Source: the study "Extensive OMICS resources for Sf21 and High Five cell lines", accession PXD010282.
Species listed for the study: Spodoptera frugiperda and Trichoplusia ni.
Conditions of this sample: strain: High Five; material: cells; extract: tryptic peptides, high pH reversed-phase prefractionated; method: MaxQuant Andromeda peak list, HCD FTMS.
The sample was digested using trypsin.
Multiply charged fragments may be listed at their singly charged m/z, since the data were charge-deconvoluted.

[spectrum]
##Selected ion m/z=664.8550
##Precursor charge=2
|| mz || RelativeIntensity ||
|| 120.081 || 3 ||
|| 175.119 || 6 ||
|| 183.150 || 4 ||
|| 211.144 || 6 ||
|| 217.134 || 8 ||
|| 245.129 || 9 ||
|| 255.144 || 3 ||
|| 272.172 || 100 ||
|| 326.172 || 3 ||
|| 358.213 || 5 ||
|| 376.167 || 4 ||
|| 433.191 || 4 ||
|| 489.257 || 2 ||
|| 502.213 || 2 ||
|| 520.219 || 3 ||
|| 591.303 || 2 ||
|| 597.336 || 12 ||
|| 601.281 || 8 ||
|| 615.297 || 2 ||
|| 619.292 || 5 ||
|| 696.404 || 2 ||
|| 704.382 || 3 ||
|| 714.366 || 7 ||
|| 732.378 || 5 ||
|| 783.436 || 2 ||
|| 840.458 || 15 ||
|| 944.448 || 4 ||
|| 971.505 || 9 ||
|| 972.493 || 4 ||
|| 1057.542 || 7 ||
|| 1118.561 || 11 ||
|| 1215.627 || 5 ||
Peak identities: 272.17 (y2), 840.46 (y8), 597.34 (y5), 1118.56 (y10), 971.51 (y9), 245.13 (int. PF), 217.13 (int. PF-CO), 1057.54 (b10), 714.37 (b7-H2O), 175.12 (y1), 211.14 (b2), 732.38 (b7), 358.21 (b3), 1215.63 (y11), 619.29 (int. PFMGSV), 433.19 (int. PFMG), 183.15 (a2), 376.17 (int. PFM), 704.38 (a7), 120.08 (imm F), 255.14 (y2-NH3), 326.17 (int. PID), 615.30 (b6-H2O), 783.44 (y7), 489.26 (b4), 696.40 (y6)
Possible identities: {"IPFMGSVPIDPR": "99%"}
Modifications: none
Chemical formula: C61H97N15O16S
Precursor mass error: -0.3 ppm
Explained intensity: 91%
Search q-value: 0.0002
Precursor neutral mass: 1327.695 Da
Stretches of unproven order: P8-D10